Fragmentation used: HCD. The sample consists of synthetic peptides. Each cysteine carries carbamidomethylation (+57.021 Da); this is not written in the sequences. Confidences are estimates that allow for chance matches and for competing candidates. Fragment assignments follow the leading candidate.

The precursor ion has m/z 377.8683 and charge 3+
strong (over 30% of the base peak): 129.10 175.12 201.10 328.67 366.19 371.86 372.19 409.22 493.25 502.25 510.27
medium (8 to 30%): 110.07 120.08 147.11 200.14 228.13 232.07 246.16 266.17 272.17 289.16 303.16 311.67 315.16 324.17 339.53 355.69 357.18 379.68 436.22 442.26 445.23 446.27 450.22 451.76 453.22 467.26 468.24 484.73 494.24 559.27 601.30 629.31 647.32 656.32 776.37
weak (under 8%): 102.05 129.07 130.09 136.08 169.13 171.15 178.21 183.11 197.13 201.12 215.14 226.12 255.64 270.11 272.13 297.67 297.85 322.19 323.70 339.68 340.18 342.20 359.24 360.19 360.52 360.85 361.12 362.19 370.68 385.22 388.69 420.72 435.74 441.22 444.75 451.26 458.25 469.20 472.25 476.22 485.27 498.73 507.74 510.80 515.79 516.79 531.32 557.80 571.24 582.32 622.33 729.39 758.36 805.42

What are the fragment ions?
mz,ion
372.19,p-17^3
502.25,y8^2
371.86,p-18^3
510.27,y4
175.12,y1
409.22,y3
110.07,imm. H
647.32,y5
200.14,int(NL-28)
311.67,b5^2
324.17,y5^2
445.23,y7^2
315.16,y5-18^2
776.37,y6
120.08,imm. F
467.26,b4-18
228.13,int(NL)
436.22,y7-18^2
468.24,b4-17
494.24,int(NLEH)
629.31,y5-18
379.68,y6-18^2
357.18,int(NLE)
303.16,b5-17^2
388.69,y6^2
226.12,b2-17
485.27,b4
322.19,y2
255.64,y4^2
758.36,y6-18
362.19,b6^2
102.05,imm. E
622.33,b5

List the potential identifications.
KNLEHTSFR - secure, 99%